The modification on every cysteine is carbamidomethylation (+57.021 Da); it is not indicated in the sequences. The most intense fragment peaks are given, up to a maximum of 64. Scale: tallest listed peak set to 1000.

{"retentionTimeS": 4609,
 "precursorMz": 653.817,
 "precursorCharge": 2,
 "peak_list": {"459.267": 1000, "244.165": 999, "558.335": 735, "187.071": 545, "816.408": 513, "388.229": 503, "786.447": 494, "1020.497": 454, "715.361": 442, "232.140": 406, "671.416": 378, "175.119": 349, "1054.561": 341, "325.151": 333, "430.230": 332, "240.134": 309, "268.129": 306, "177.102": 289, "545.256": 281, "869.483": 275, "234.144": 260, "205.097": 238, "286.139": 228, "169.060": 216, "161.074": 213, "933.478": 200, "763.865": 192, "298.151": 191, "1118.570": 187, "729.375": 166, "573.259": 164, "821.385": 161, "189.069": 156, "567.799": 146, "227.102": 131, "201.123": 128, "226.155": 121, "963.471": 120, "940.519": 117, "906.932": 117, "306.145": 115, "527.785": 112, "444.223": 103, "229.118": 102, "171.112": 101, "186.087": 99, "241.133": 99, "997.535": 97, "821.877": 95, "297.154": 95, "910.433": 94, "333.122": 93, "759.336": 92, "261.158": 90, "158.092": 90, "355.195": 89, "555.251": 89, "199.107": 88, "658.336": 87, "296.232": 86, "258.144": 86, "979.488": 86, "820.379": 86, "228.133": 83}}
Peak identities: 158.092 y1-NH3, 161.074 a2, 175.119 y1, 186.087 internal-GGA, 189.069 b2, 228.133 internal-VAG, 232.140 y2, 333.122 internal-GGAM[Oxidation], 388.229 y4, 459.267 y5, 558.335 y6, 671.416 y7, 786.447 y8, 869.483 y9-CH4SO, 933.478 y9, 940.519 y10-CH4SO, 997.535 y11-CH4SO, 1054.561 y12-CH4SO, 1118.570 y12
Matches:
  GMGGAM[Oxidation]DLVAGVGR: 99%
PTMs: oxidation on M6; Theoretical neutral mass: 1305.6169 Da; Cleavages seen: 9 of 13; Protein: 3-oxoadipate CoA-succinyl transferase, beta subunit (dxnH, Q5LNX0); Protein positions: 124-137; Protein's organism: Ruegeria pomeroyi; Neutral mass: 1305.619 Da
Likely also present: EGVGFTGIDGEPK, charge 2, m/z 653.32; its peaks: 187.071 b2, 244.165 y2, 286.139 b3, 430.230 y4, 545.256 y5, 658.336 y6, 715.361 y7, 816.408 y8, 963.471 y9, 1020.497 y10

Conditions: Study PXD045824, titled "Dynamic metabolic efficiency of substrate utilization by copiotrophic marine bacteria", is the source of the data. Species in the dataset: Alteromonas macleodii and Ruegeria pomeroyi DSS-3. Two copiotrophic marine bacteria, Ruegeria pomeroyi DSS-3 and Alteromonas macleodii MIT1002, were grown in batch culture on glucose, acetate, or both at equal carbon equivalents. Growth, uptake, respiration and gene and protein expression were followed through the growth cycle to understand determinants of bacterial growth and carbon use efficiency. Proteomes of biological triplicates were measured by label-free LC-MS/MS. The sample: strain: DSS-3; material: cells; medium: acetate. Digest: trypsin. Measured on Orbitrap Fusion.